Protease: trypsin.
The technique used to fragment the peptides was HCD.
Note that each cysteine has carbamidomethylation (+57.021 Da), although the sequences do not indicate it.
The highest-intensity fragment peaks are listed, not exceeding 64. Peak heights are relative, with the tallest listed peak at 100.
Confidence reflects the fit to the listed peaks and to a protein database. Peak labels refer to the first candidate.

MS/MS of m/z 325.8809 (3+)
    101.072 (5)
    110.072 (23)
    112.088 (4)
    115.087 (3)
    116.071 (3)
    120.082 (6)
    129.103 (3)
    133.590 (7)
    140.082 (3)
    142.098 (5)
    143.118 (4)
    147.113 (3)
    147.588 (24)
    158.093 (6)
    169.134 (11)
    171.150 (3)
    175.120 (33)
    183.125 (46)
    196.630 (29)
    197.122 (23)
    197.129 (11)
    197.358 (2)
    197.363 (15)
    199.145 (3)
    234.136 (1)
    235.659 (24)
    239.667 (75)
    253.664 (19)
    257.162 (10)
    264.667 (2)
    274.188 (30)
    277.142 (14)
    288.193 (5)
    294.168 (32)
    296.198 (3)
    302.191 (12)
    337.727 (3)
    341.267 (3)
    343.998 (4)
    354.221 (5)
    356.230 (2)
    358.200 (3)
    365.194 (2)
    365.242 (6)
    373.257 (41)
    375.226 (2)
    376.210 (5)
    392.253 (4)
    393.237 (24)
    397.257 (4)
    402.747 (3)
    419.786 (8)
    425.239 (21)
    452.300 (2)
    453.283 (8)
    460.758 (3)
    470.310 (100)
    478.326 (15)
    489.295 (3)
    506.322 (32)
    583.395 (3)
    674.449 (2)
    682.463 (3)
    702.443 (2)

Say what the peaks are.
mz,ion
470.31,y(4)
373.26,y(3)
175.12,y(1)
294.17,b(2)
506.32,b(4)
274.19,y(2)
393.24,b(3)
235.66,y(4)++
147.59,b(2)++
197.12,b(3)++
110.07,imm(H)
253.66,b(4)++
478.33,a(4)
277.14,b(2)-NH3
302.19,b(5)++
169.13,int. PV-CO
197.13,int. PV
257.16,y(2)-NH3
453.28,y(4)-NH3
419.79,y(7)++
365.24,a(3)
158.09,y(1)-NH3
376.21,b(3)-NH3
112.09,imm(R-NH3)
392.25,b(7)-H2O++
171.15,int. VV-CO
296.20,int. PVV
489.30,b(4)-NH3
583.40,y(5)
682.46,y(6)
199.15,int. VV
452.30,y(4)-H2O
702.44,b(6)
375.23,b(3)-H2O
356.23,y(3)-NH3
674.45,a(6)

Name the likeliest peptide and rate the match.
HRVLPVVR (secure, 99%)

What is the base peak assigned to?
The m/z 470.310 peak is y(4), meaning the last 4 residues (PVVR), charge 1+.

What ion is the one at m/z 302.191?
The peak at m/z 302.191 belongs to b(5)++, i.e. the first 5 residues (HRVLP), charge 2+.

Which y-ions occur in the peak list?
y1, y2, y3, y4, y5, y6 and y7.

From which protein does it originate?
[F-actin]-monooxygenase MICAL3 (MICAL3, Q7RTP6), residues 1775 to 1782.